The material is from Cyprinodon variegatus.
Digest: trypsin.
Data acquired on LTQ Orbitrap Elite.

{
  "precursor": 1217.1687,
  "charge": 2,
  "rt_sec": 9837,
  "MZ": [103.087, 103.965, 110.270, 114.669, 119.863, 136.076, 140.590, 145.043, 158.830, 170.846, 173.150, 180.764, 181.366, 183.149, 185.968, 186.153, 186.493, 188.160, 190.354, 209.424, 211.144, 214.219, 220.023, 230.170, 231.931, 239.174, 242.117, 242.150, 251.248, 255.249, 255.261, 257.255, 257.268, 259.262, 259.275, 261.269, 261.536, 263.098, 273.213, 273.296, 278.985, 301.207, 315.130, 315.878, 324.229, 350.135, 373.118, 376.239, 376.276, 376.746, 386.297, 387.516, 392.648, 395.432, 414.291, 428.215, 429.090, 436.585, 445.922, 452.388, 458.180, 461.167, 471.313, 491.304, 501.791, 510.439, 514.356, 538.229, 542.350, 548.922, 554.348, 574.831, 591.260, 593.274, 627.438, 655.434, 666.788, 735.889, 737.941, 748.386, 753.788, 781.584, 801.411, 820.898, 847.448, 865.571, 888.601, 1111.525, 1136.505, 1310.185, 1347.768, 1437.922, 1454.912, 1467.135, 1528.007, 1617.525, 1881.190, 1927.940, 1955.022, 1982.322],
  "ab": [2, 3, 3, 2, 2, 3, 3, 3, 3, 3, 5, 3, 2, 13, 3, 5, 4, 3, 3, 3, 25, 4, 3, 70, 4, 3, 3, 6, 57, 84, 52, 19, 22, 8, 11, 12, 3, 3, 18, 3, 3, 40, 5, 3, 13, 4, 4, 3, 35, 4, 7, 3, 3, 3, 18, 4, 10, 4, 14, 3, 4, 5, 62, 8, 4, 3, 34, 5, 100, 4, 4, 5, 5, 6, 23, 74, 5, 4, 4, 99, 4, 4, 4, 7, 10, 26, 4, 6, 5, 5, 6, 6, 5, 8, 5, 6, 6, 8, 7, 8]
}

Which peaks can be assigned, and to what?
y(1)+ at 376.276; y(2)+ at 491.304; y(4)+ at 748.386; y(5)+ at 847.448; b(1)+ at 301.207; b(2)+ at 414.291; b(3)+ at 471.313; b(4)+ at 542.350; b(5)+ at 655.434; b(7)+ at 865.571; a(1)+ at 273.213; a(2)+ at 386.297; a(4)+ at 514.356; a(5)+ at 627.438; IGA internal at 242.150; QGE internal at 315.130; LPL internal at 324.229; GEY internal at 350.135; PC[+57.0215]D internal at 373.118; IQGE internal at 428.215; Imm-Y at 136.076; whole tag at 230.170

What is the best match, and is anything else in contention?
[+229.1629]-AIGALPLIQGEYMVPC[+57.0215]DK[+229.1629] (prob. 0.99)

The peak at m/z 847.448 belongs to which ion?
Peak at m/z 847.448, assigned y(5)+: the last 5 residues (VPCDK), charge 1+.

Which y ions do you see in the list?
y1, y2, y4 and y5.

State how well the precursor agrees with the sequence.
Theoretical m/z = 1217.1679, thus error = +0.6 ppm.